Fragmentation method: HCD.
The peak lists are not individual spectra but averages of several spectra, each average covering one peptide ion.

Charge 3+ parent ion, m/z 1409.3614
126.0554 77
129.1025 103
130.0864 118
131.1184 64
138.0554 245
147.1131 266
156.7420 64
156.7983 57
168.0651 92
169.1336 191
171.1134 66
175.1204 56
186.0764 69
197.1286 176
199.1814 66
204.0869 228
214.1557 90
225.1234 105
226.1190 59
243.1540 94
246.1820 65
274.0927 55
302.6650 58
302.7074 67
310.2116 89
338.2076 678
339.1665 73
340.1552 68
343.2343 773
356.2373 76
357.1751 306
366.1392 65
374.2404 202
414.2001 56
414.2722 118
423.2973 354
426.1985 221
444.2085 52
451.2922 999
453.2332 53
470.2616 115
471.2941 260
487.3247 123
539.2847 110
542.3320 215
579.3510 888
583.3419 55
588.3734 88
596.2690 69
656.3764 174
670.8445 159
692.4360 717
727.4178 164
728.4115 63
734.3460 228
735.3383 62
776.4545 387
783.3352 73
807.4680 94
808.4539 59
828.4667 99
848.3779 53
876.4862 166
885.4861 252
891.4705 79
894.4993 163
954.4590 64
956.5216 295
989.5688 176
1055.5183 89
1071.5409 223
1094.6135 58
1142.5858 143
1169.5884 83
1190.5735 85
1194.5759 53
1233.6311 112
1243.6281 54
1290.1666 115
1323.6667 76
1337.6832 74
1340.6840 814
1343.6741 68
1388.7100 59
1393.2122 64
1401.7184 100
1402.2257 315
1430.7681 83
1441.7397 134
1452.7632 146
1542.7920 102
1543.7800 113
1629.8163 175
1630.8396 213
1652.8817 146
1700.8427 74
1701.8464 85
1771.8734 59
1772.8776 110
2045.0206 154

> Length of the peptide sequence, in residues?
46 residues long.

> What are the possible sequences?
Q[Gln->pyro-Glu]ILLQIDSLSSGGAAAQSTSGDQSGVAASTTPTADAGTANAGAPVK [very high, 99%]

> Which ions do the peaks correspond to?
129.1025 y1-18, 130.0864 y1-17, 147.1131 y1, 171.1134 internal-VA, 197.1286 a2, 225.1234 b2, 226.1190 internal-GAP, 246.1820 y2, 310.2116 a3, 338.2076 b3, 343.2343 y3, 357.1751 internal-QID, 414.2722 y4, 423.2973 a4, 444.2085 internal-QIDS, 451.2922 b4, 470.2616 internal-LQID, 471.2941 y5, 542.3320 y6, 579.3510 b5, 656.3764 y7, 670.8445 y15(2+), 692.4360 b6, 727.4178 y8, 728.4115 y8 M+1, 807.4680 b7, 828.4667 y9, 876.4862 b8-18, 885.4861 y10, 894.4993 b8, 956.5216 y11, 989.5688 b9-18, 1071.5409 y12, 1094.6135 b10, 1142.5858 y13, 1243.6281 y14, 1323.6667 y15-17, 1340.6840 y15, 1441.7397 y16, 1542.7920 y17, 1543.7800 y17 M+1, 1629.8163 y18, 1630.8396 y18 M+1, 1700.8427 y19, 1701.8464 y19 M+1, 1771.8734 y20, 1772.8776 y20 M+1

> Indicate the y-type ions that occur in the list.
y1, y2, y3, y4, y5, y6, y7, y8, y9, y10, y11, y12, y13, y14, y15, y16, y17, y18, y19 and y20.

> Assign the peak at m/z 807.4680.
Ion: b7. m/z: 807.4680. Corresponds to the first 7 residues (QILLQID), charge 1+.